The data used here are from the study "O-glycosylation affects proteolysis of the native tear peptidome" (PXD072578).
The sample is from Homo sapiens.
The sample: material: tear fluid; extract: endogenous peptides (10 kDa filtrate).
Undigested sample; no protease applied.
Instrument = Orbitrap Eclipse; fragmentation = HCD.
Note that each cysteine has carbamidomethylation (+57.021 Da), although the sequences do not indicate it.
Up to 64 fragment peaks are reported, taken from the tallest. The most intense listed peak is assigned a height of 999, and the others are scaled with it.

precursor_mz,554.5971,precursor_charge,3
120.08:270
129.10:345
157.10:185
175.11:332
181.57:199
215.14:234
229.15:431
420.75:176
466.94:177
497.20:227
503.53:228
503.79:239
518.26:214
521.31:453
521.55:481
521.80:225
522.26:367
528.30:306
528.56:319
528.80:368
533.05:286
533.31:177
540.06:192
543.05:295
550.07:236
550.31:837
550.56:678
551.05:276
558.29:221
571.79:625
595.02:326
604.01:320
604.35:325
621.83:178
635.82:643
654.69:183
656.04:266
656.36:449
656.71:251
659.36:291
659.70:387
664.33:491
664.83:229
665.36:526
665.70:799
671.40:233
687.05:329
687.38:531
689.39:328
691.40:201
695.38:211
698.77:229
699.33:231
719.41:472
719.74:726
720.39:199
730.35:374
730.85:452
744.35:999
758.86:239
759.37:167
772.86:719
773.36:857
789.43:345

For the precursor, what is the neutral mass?
Neutral mass: 1660.769 Da; formula: (m/z − 1.00728) × 3.

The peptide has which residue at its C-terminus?
Valine [V].

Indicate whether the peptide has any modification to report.
Yes. Modification(s): cyclisation to pyroglutamate on the N-terminus.

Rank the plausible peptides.
[-17.0265]-QNRDVRQYVQGCGV (99%)

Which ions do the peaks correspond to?
175.11 y2, 497.20 b4, 522.26 b8++, 571.79 b9++, 635.82 b10++, 664.33 b11++, 744.35 b12++, 772.86 b13++, 773.36 b13++ M+1

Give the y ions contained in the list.
y2.

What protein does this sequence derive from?
Lysozyme C (LYZ, P61626), residues 135 to 148.